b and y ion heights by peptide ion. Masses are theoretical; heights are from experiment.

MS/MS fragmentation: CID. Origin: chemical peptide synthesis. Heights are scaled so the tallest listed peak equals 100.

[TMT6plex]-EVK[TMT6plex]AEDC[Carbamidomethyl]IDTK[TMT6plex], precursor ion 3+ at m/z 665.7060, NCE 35
(1518.787,1%) b9+
(1180.572,2%) y8+
(1130.646,2%) b6+
(1109.535,1%) y7+
(980.492,6%) y6+
(865.465,30%) y5+
(818.953,11%) y10++
(810.421,3%) b10++
(769.418,5%) y9++
(759.897,65%) b9++
(705.434,5%) y4+
(702.384,8%) b8++
(645.842,11%) b7++
(592.350,13%) y3+
(565.827,100%) b6++
(508.313,11%) b5++
(477.323,40%) y2+
(458.281,2%) b2+
(443.792,5%) b4++
(433.236,1%) y5++
(408.273,5%) b3++
(376.276,4%) y1+
(359.213,5%) b1+

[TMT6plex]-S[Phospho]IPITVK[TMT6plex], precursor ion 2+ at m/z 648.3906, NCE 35
(920.506,1%) b6+
(899.613,21%) y6+
(786.529,100%) y5+
(720.389,4%) b4+
(689.476,1%) y4+
(576.392,12%) y3+
(510.253,3%) b2+
(475.344,7%) y2+
(397.169,12%) b1+
(393.768,1%) y5++
(376.276,16%) y1+

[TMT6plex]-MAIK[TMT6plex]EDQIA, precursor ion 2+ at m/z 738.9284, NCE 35
(1146.659,2%) b6+
(1116.646,6%) y8+
(1045.609,4%) y7+
(1031.632,1%) b5+
(932.525,6%) y6+
(694.405,40%) b8++
(637.863,62%) b7++
(575.267,2%) y5+
(573.833,100%) b6++
(545.332,4%) b3+
(516.320,10%) b5++
(451.799,4%) b4++
(432.248,5%) b2+
(361.211,4%) b1+

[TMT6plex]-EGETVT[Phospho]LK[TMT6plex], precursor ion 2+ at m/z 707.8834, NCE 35
(1056.554,7%) y7+
(1039.491,8%) b7+
(926.407,1%) b6+
(870.490,9%) y5+
(745.393,17%) b5+
(670.374,8%) y3+
(646.325,13%) b4+
(545.277,20%) b3+
(528.781,4%) y7++
(489.360,100%) y2+
(416.234,2%) b2+
(385.225,1%) y4++
(376.276,39%) y1+
(359.213,14%) b1+

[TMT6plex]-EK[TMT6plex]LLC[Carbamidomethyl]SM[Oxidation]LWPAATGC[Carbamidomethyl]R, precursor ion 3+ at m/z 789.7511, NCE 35
(1635.900,1%) b9+
(1449.821,2%) b8+
(1425.607,2%) y12+
(1265.577,2%) y11+
(1189.702,2%) b6+
(1178.545,2%) y10+
(1102.669,2%) b5+
(1097.067,11%) b15++
(1031.509,9%) y9+
(1005.020,3%) y15++
(988.541,3%) b13++
(942.639,4%) b4+
(938.017,4%) b12++
(918.425,24%) y8+
(902.499,6%) b11++
(866.980,2%) b10++
(829.555,3%) b3+
(826.391,2%) y14++
(818.454,33%) b9++
(732.346,100%) y7+
(725.414,55%) b8++
(716.471,8%) b2+
(713.307,2%) y12++
(668.872,43%) b7++
(635.293,6%) y6+
(633.292,1%) y11++
(595.354,13%) b6++
(564.256,6%) y5+
(551.838,11%) b5++
(493.219,4%) y4+
(471.823,8%) b4++
(459.716,2%) y8++
(415.281,7%) b3++
(392.171,2%) y3+
(366.677,3%) y7++
(359.213,4%) b1+

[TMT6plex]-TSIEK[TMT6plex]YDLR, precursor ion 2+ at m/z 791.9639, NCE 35
(1408.809,5%) b8+
(1295.725,100%) b7+
(1252.710,5%) y8+
(1180.698,2%) b6+
(1165.678,1%) y7+
(1052.594,3%) y6+
(1017.634,3%) b5+
(923.551,8%) y5+
(704.908,5%) b8++
(660.377,8%) b4+
(648.366,13%) b7++
(626.859,2%) y8++
(531.334,2%) b3+
(462.279,1%) y5++
(418.250,1%) b2+
(331.218,2%) b1+
(288.203,48%) y2+

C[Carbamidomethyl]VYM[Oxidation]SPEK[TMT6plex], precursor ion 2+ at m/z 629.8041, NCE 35
(999.502,33%) y6+
(836.439,28%) y5+
(689.403,72%) y4+
(657.237,22%) b5+
(602.371,100%) y3+
(570.205,33%) b4+
(505.318,6%) y2+
(500.255,28%) y6++
(423.170,17%) b3+
(376.276,11%) y1+
(260.106,11%) b2+

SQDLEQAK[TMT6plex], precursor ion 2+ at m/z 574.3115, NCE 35
(932.525,22%) y6+
(817.498,12%) y5+
(772.347,44%) b7+
(704.414,49%) y4+
(701.310,26%) b6+
(530.795,18%) y7++
(447.313,71%) y2+
(444.209,24%) b4+
(409.253,3%) y5++
(376.276,100%) y1+
(352.711,2%) y4++
(331.125,26%) b3+
(216.098,8%) b2+

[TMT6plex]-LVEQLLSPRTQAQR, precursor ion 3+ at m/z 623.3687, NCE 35
(1012.624,7%) b7+
(943.507,4%) y8+
(925.592,12%) b6+
(856.475,100%) y7+
(847.494,53%) b13++
(812.508,38%) b5+
(783.464,22%) b12++
(763.426,24%) y13++
(747.946,13%) b11++
(713.892,16%) y12++
(699.424,41%) b4+
(683.916,3%) b10++
(649.370,45%) y11++
(633.393,6%) b9++
(603.321,17%) y5+
(585.341,5%) y10++
(571.365,33%) b3+
(528.799,4%) y9++
(502.273,3%) y4+
(472.257,5%) y8++
(442.323,17%) b2+
(428.741,10%) y7++
(374.215,2%) y3+
(343.254,14%) b1+
(175.119,1%) y1+

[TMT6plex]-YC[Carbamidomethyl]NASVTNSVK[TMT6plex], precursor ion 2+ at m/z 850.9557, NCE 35
(1325.636,44%) b10+
(1308.678,54%) y10+
(1226.567,23%) b9+
(1148.647,26%) y9+
(1139.535,30%) b8+
(1034.604,30%) y8+
(1025.492,30%) b7+
(963.567,64%) y7+
(924.445,57%) b6+
(876.535,26%) y6+
(825.376,57%) b5+
(777.467,100%) y5+
(738.344,51%) b4+
(676.419,41%) y4+
(667.307,43%) b3+
(562.376,32%) y3+
(553.264,17%) b2+
(475.344,18%) y2+
(393.234,32%) b1+
(376.276,79%) y1+